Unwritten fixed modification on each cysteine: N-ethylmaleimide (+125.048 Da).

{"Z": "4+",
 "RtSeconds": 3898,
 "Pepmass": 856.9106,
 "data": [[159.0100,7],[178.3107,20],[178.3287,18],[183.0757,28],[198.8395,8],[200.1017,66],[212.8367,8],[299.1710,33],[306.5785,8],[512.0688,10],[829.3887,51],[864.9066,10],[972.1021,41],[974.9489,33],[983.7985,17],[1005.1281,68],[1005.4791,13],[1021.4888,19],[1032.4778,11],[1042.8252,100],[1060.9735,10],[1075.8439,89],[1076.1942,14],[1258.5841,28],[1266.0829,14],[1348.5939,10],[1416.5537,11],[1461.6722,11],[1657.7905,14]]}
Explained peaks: y_8 = 1005.4791; y_10 +DC = 1348.5939; y_11 +L = 1461.6722; y_13 +PV = 1657.7905; y_13++ = 829.3887; y_14++ +A = 864.9066; y_16++ +GY = 974.9489; y_17++ +N[Deamidated] = 1032.4778; y_18++ +G = 1060.9735; y_22++ = 1258.5841; y_25+++ +M[Oxidation]NH = 972.1021; y_26+++ +V = 1005.1281; y_27+++ +I = 1042.8252; y_28+++ +V = 1075.8439; b_2 +AQ = 200.1017; b_3 +V = 299.1710; b_2-NH3 = 183.0757
Plausible peptides:
#1 AQVIVM[Oxidation]NHPGQIGN[Deamidated]GYAPVLDCHTAHIACK (prob. 65%)
#2 AQVIVMNH[Oxidation]PGQIGN[Deamidated]GYAPVLDCHTAHIACK (prob. 20%)
Localization is not certain.
Neutral mass: 3423.613 Da

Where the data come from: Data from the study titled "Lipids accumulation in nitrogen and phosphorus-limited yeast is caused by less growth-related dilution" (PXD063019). The study's record names Yarrowia lipolytica and Rhodotorula toruloides. Experimental condition: strain: IFO0880; material: cells; method: label-free data-dependent acquisition, Orbitrap Fusion Lumos. Protein digestion was performed with trypsin. The method of fragmentation was HCD.